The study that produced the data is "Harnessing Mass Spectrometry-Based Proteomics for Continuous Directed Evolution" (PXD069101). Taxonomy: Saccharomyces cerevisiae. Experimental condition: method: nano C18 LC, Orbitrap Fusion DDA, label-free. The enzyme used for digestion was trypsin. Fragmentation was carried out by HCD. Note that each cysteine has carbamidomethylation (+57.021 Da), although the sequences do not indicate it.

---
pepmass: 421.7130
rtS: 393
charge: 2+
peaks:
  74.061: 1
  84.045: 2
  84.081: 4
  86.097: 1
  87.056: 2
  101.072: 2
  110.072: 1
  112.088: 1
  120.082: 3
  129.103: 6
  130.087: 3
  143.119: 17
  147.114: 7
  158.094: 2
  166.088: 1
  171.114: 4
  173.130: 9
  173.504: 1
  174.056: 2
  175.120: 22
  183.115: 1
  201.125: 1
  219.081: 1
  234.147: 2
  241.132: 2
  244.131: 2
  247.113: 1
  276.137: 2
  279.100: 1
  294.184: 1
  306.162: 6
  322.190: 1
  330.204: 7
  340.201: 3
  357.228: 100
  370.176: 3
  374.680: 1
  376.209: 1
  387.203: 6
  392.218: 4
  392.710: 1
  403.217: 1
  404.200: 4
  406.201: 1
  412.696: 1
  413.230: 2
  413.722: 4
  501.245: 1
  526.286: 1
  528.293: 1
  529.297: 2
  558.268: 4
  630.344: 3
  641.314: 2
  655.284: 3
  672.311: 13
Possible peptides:
1) AVNGNPDR	very high
Molecular formula: C33H55N13O13; Precursor mass error: +8.6 ppm; Share of listed intensity explained: 27%; Backbone bonds with an ion: 5 of 7; Taxon: Saccharomyces cerevisiae; Precursor neutral mass: 841.411 Da; Order taken from the database: A1-V2, P6-D7
Fragment matches:
87.06  N immonium
112.09  R-NH3 immonium
143.12  a_2
158.09  y_1-NH3
171.11  b_2
175.12  y_1
370.18  y_3-NH3
387.20  y_3
501.25  y_4
558.27  y_5
655.28  y_6-NH3
672.31  y_6